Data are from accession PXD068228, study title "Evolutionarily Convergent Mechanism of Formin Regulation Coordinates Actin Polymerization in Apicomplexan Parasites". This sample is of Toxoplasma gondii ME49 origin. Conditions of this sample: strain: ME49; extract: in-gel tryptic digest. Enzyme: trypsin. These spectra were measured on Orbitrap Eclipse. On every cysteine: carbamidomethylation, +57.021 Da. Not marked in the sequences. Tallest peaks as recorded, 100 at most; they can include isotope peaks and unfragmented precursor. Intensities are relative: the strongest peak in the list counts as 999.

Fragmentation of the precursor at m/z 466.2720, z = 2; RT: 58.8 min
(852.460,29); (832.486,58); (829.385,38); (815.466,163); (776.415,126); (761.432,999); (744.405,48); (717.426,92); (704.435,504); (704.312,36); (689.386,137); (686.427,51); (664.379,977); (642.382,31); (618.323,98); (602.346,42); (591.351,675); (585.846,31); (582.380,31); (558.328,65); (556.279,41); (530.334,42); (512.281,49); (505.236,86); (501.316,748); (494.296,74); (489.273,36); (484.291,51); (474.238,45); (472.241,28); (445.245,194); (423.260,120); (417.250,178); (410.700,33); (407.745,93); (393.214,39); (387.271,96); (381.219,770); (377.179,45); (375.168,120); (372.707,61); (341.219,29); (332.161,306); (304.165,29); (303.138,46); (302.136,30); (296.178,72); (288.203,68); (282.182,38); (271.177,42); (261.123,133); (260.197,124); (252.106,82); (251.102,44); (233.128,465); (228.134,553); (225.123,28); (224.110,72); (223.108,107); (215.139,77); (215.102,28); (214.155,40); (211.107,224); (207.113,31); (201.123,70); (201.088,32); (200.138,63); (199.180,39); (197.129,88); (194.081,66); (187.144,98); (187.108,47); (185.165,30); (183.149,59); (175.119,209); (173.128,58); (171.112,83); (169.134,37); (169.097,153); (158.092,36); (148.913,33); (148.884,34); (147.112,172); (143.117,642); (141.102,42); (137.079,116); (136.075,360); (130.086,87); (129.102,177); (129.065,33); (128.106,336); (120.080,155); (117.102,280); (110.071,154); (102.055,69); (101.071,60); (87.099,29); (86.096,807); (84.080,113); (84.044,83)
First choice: GLPYNVLR
Estimated confidence: confident
Not ruled out: none found
Monoisotopic mass: 930.5287 Da | Precursor mass error: +0.8 ppm | Share of listed intensity explained: 46% | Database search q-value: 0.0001 | Measured neutral mass: 930.529 Da
Peaks accounted for:
175.119	y1 +R
288.203	y2 +L
387.271	y3 +V
501.316	y4 +N
664.379	y5 +Y
761.432	y6 +P
381.219	y6^2
171.112	b2 +GL
158.092	y1-17
271.177	y2-17
484.291	y4-17
744.405	y6-17
372.707	y6-17^2
143.117	a2
233.128	int. PY-28
261.123	int. PY
375.168	int. PYN
377.179	int. YNV
474.238	int. PYNV
86.096	Imm-L/I
136.075	Imm-Y
87.099	Imm-L/I 13C